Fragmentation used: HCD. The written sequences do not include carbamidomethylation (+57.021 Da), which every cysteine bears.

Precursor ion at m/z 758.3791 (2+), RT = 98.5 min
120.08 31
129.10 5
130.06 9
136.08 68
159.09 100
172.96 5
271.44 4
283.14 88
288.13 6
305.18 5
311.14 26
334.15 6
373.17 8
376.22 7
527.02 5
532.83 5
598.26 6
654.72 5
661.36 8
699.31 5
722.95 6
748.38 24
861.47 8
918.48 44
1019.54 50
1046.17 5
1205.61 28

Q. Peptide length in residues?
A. 13 amino acid residues.

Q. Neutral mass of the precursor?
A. 1514.744 Da, calculated as (m/z − 1.00728) × 2.

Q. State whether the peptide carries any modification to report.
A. No, none to report.

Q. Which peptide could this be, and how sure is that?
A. YFWTGLSDIQTKG
Assignment confidence: 99%

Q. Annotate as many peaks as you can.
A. immonium W = 159.09, a(2) = 283.14, immonium Y = 136.08, y(10) = 1019.54, y(9) = 918.48, immonium F = 120.08, y(11) = 1205.61, b(2) = 311.14, y(7) = 748.38, y(6) = 661.36, GLSD internal = 373.17, y(8) = 861.47, b(4) = 598.26, WT internal = 288.13, y(3) = 305.18